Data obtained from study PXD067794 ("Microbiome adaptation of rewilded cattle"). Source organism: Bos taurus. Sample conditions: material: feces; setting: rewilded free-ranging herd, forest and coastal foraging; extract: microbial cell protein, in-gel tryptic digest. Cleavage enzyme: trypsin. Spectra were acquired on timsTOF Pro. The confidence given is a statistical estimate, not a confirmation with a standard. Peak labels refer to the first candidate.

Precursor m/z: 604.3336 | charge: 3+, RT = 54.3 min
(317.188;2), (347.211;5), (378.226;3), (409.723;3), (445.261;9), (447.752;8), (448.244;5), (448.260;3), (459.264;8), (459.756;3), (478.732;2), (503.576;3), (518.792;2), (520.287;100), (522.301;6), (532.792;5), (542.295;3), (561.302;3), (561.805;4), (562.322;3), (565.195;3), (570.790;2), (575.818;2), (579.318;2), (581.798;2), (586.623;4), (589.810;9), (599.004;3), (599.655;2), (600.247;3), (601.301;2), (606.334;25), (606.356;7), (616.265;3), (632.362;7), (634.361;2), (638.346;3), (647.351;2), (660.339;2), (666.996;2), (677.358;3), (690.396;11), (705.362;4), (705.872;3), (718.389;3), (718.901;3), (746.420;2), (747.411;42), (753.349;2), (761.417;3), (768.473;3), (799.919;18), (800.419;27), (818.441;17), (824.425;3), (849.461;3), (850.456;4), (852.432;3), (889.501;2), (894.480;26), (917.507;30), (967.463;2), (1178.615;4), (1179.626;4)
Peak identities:
- 520.287: y4
- 690.396: y6
- 747.411: y7
- 894.480: y8
- 447.752: y8++
- 718.389: y13++
- 799.919: y14++
- 849.461: y15++
- 317.188: b5++
- 761.417: b6
- 818.441: b7
- 409.723: b7++
- 917.507: b8
- 459.264: b8++
- 532.792: b9++
- 561.302: b10++
- 1178.615: b11
- 589.810: b11++
- 800.419: b7-H2O
- 561.805: b10++ iso1
- 1179.626: b11 iso1
Candidate peptides: {"LVYKEQGVFGGIPTFR": 0.99}
Modifications: none | Elemental formula: C86H131N21O22 | Calculated monoisotopic mass: 1809.9778 Da | Share of listed intensity explained: 67% | Backbone bonds with an ion: 11 of 15 | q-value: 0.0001 | Species: Bos taurus | Neutral mass: 1809.979 Da